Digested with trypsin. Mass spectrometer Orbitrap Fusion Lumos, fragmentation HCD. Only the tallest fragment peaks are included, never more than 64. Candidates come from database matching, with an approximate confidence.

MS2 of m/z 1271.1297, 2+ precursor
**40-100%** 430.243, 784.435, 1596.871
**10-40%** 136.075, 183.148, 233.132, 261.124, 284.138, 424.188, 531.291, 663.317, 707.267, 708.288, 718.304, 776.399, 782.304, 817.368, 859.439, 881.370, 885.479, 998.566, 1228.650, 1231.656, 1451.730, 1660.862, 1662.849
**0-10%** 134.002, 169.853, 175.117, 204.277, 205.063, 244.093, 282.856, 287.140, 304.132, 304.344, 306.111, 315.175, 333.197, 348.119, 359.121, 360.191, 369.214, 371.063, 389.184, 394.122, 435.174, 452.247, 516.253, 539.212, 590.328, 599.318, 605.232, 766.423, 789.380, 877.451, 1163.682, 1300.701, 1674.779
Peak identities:
430.24 → y_3 +PWK
531.29 → y_4 +T
784.44 → y_7 +PGV
885.48 → y_8 +T
998.57 → y_9 +I
1660.86 → y_15
261.12 → b_2 +M[+15.9949]L
424.19 → b_3 +Y
539.21 → b_4 +D
782.30 → b_7 +DAG
881.37 → b_8 +V
766.42 → y_7-H2O
1596.87 → y_15-CH4SO
360.19 → b_3-CH4SO
707.27 → b_6-H2O
718.30 → b_7-CH4SO
817.37 → b_8-CH4SO
233.13 → a_2
244.09 → DAG internal
284.14 → PW internal
306.11 → SAM[+15.9949] internal
359.12 → DDAG internal
369.21 → PISA internal
394.12 → YDD internal
452.25 → PGVTP internal
663.32 → PISAM[+15.9949]F internal
136.08 → immonium Y
Peptide call: M[+15.9949]LYDDAGVPISAM[+15.9949]FITPGVTPWK
Confidence: 99%
Modified residues: oxidation on M1 and oxidation on M13
Elemental formula: C117H177N25O34S2
Precursor error: +4.6 ppm
Share of listed intensity explained: 68%
Backbone bonds with an ion: 10 of 22
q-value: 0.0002
Order not shown by the fragments: M1-L2, D5-G7, P9-F14, P17-V19, P21-K23